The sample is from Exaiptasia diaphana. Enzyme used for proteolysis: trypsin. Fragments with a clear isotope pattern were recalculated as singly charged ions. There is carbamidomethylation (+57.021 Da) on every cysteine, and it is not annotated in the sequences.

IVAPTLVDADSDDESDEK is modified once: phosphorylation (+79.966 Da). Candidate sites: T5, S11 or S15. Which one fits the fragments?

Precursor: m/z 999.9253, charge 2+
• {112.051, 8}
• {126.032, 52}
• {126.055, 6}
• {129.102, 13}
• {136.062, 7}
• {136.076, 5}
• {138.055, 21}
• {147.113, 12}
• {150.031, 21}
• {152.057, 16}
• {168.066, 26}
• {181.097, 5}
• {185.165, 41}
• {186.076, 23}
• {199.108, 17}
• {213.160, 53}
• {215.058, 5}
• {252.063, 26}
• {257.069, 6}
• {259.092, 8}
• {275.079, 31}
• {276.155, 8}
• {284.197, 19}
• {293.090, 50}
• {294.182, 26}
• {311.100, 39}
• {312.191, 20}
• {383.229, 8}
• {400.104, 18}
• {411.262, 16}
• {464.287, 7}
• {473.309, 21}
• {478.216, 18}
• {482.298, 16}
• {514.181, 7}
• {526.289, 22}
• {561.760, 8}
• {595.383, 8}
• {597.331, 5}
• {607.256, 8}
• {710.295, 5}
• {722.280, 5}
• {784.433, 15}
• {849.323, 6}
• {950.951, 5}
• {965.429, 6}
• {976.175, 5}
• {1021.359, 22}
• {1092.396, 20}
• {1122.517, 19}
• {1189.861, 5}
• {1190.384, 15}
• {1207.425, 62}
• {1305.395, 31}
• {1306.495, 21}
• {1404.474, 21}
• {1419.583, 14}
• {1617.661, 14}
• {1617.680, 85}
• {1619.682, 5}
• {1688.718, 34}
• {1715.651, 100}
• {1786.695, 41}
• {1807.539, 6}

y4 at 478.216, y5 at 607.256 and y6 at 722.280 can be matched with the modification on S11, but not with it on S15. A fit to b5 at 482.298, y11 at 1305.395 and y12 at 1404.474 is obtained with S11 and not with T5. The answer is S11, corresponding to IVAPTLVDADS(+79.97)DDESDEK.

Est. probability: 0.99
Marked peaks: 1715.65 [y15], 1617.68 [y15-H3PO4], 1207.43 [y11-H3PO4], 213.16 [b2], 185.17 [a2], 1786.70 [y16], 1688.72 [y16-H3PO4], 1305.40 [y11], 294.18 [int PTL-H2O], 526.29 [int PTLVD], 1021.36 [y9-H3PO4], 1404.47 [y12], 1306.50 [y12-H3PO4], 1092.40 [y10-H3PO4], 312.19 [int PTL], 284.20 [b3], 478.22 [y4], 199.11 [int PT], 482.30 [b5], 411.26 [int PTLV], 1190.38 [y10], 1419.58 [y13-H3PO4], 129.10 [y1-H2O], 147.11 [y1], 595.38 [b6], 383.23 [int APTL], 607.26 [y5], 276.16 [y2], 464.29 [b5-H2O], 849.32 [y15-H2O^2+], 722.28 [y6], 181.10 [int PT-H2O], 710.30 [y13-H3PO4^2+]